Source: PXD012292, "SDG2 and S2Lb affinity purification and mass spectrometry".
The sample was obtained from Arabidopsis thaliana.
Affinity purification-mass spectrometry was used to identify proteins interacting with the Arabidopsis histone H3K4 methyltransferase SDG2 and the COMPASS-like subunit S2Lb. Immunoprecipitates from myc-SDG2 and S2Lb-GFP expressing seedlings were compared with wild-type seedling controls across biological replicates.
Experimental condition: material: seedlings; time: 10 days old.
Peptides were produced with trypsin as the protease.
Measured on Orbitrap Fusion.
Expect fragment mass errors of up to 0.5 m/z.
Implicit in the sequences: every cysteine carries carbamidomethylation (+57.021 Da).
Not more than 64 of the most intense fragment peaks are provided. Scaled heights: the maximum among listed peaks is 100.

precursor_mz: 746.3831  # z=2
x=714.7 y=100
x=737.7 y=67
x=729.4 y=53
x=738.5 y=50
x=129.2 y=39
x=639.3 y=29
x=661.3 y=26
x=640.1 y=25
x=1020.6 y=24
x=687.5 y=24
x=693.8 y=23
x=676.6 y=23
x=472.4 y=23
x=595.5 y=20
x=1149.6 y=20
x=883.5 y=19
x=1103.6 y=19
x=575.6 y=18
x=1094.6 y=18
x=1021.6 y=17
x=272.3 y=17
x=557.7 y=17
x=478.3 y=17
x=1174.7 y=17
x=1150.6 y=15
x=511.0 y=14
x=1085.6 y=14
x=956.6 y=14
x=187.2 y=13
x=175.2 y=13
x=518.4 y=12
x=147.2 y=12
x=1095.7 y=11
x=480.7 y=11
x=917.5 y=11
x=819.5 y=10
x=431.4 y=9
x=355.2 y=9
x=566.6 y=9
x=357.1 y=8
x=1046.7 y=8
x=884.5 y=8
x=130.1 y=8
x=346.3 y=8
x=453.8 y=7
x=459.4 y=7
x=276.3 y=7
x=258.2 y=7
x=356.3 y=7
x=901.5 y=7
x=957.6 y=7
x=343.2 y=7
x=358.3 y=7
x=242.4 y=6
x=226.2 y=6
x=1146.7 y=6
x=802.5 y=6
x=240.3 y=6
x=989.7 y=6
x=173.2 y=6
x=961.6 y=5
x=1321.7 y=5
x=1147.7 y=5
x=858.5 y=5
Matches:
- TLKEHEYIGM(+15.99)VR (0.99)
Modifications: oxidation on M10
Share of listed intensity explained: 26%
Backbone bonds with an ion: 6 of 11
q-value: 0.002
Order taken from the database: T1-K3, E6-Y7, G9-V11
Peak labels:
175.2: y1
187.2: a2
343.2: b3
472.4: b4
478.3: y4
511.0: y8 2+
575.6: y9 2+
737.7: precursor-H2O 2+
883.5: y7
901.5: b7
1020.6: y8
1021.6: y8 13C
1149.6: y9
1150.6: y9 13C